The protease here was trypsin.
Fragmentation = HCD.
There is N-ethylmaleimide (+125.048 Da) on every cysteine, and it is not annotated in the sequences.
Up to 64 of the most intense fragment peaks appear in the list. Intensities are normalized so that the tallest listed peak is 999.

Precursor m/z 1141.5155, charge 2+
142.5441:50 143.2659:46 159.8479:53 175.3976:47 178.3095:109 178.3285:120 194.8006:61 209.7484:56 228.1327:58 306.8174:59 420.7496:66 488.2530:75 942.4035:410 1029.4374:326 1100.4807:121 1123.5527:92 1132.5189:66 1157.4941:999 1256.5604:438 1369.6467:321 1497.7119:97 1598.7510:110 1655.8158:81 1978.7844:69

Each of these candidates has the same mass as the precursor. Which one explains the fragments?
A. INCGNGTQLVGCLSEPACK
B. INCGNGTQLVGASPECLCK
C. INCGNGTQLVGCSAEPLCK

B
How many b and y ions match? 7 for A, 10 for B and 8 for C.

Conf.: 0.99
Peak assignments: 1157.4941 [y9] | 1256.5604 [y10] | 942.4035 [y6] | 1029.4374 [y7] | 1369.6467 [y11] | 1100.4807 [y8] | 1598.7510 [y13] | 1497.7119 [y12] | 488.2530 [y3] | 1132.5189 [parent-H2O(2+)] | 228.1327 [b2]